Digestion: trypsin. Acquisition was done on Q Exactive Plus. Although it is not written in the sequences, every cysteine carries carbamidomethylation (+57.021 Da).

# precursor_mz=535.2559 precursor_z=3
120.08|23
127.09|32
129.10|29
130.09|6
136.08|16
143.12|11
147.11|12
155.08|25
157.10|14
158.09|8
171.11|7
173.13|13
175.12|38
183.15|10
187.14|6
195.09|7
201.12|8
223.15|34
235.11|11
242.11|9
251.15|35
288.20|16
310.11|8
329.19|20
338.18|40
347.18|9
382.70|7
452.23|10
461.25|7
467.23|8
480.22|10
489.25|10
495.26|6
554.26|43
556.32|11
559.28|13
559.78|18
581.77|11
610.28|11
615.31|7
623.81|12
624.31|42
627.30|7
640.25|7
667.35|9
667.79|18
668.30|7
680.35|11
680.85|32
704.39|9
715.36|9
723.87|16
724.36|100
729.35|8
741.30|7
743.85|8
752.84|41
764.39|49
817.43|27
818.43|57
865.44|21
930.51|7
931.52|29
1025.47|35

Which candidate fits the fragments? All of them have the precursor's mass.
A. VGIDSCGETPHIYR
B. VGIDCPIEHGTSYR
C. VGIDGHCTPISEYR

C
Ion types: b and y; matched: 6 for A, 6 for B and 13 for C.

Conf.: almost certain
Matched peaks:
129.10: a2
136.08: immonium Y
157.10: b2
158.09: y1-NH3
175.12: y1
310.11: internal DGH
338.18: y2
382.70: y6^2
467.23: y3
554.26: y4
581.77: y9^2
610.28: y10^2
667.79: y11^2
752.84: y13^2
764.39: y6
865.44: y7
1025.47: y8